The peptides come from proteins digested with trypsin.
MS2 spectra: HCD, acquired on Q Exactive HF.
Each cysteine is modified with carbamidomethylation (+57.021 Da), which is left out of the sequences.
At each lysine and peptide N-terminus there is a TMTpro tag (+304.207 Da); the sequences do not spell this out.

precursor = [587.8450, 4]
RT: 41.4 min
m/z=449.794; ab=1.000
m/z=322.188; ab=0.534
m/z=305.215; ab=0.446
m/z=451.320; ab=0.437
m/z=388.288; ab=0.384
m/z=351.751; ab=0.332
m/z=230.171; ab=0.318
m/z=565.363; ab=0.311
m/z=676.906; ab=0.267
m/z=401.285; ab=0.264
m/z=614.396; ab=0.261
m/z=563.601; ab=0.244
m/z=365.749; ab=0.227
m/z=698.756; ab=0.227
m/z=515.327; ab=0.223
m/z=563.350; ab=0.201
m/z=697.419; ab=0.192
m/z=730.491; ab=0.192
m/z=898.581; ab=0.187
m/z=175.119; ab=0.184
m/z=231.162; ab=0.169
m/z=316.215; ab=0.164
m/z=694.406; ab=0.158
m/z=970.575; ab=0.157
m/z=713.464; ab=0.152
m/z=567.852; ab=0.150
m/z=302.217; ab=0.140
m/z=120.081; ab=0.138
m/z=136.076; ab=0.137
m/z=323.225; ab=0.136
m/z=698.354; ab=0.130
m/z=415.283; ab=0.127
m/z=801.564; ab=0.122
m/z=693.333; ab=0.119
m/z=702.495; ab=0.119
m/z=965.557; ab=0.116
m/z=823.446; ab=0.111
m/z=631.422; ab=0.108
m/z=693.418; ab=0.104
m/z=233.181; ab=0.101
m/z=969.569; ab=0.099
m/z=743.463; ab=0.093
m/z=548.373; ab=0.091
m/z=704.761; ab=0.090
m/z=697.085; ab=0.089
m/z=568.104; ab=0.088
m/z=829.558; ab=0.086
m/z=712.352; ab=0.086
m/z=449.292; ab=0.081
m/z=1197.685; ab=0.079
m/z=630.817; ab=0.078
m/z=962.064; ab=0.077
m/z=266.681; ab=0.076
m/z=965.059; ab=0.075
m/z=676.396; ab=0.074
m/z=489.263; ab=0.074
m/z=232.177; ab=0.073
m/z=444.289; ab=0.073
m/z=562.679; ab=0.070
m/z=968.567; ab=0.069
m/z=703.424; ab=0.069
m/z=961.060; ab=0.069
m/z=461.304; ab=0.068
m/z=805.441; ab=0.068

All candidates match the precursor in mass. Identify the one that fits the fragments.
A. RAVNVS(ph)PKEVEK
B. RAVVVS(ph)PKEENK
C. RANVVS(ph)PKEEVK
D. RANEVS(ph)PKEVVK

Option B, RAVVVS(ph)PKEENK. Compare the matched b and y ions: 5 for A, 13 for B, 3 for C and 3 for D.

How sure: 99%
What each peak is: 451.320 [y1] | 565.363 [y2] | 694.406 [y3] | 823.446 [y4] | 676.906 [y6++] | 231.162 [b1++] | 266.681 [b2++] | 631.422 [b3] | 316.215 [b3++] | 730.491 [b4] | 365.749 [b4++] | 829.558 [b5] | 415.283 [b5++] | 676.396 [y3-H2O] | 805.441 [y4-H2O] | 515.327 [b2-NH3] | 614.396 [b3-NH3] | 713.464 [b4-NH3] | 898.581 [b6-H3PO4] | 449.794 [b6-H3PO4++] | 702.495 [a4] | 801.564 [a5] | 563.350 [precursor-H3PO4++++] | 305.215 [intact tag] | 563.601 [precursor-H3PO4++++ 13C]